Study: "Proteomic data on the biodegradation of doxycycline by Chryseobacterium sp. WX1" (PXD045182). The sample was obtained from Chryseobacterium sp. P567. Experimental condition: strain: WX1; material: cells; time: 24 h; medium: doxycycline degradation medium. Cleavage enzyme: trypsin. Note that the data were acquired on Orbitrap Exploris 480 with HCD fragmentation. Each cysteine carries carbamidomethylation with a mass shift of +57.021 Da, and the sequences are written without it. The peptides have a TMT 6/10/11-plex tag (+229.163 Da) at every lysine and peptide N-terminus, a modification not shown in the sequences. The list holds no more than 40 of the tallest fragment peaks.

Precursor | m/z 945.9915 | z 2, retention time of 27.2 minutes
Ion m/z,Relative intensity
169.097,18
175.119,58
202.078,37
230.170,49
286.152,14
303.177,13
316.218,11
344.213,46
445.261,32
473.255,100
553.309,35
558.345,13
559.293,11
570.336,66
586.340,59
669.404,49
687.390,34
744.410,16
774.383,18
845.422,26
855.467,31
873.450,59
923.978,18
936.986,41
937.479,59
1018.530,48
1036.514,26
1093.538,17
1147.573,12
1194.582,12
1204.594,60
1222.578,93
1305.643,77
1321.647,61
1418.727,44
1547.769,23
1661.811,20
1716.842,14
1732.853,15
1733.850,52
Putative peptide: NELTGEYGEVPAVQR
ID confidence: 0.99
Modified residues: only the fixed ones | Calculated mass: 1889.9686 Da | Precursor error: -0.1 ppm | Explained intensity: 84% | Bond coverage: 12 of 14 | Order not shown by the fragments: P11-V13
Ion assignments: {"473.255": "b2", "1222.578": "b9", "1305.643": "y12", "570.336": "y5", "1321.647": "b10", "1204.594": "y11", "873.450": "b6", "937.479": "precursor-NH3^2", "586.340": "b3", "175.119": "y1", "669.404": "y6", "230.170": "cleaved tag", "1018.530": "y9", "344.213": "b1", "936.986": "precursor-H2O^2", "553.309": "y5-NH3", "687.390": "b4", "445.261": "a2", "855.467": "y8", "1036.514": "b7", "1547.769": "y14", "169.097": "internal PA", "774.383": "y14^2", "1093.538": "b8", "744.410": "b5", "286.152": "y2-NH3", "558.345": "a3", "303.177": "y2", "1194.582": "a9", "1147.573": "y10", "316.218": "a1"}